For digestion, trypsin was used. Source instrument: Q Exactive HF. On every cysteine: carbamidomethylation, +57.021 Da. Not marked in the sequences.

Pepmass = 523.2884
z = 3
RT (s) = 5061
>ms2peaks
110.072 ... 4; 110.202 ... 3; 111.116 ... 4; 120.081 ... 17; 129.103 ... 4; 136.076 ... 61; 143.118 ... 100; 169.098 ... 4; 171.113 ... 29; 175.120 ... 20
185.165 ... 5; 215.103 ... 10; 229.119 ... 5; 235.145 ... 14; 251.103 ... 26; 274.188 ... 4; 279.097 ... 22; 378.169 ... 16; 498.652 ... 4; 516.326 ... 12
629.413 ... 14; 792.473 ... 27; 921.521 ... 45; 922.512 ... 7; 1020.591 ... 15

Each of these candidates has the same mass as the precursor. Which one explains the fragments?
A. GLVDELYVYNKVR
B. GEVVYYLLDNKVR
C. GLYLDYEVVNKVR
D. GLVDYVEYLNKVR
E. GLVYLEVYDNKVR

Candidate D, GLVDYVEYLNKVR.

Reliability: firm
Interpreted peaks: 136.076 immonium Y | 143.118 a2 | 171.113 b2 | 175.120 y1 | 215.103 int VD | 229.119 int VE | 251.103 int DY-CO | 274.188 y2 | 279.097 int DY | 378.169 int VDY | 516.326 y4 | 629.413 y5 | 792.473 y6 | 921.521 y7 | 1020.591 y8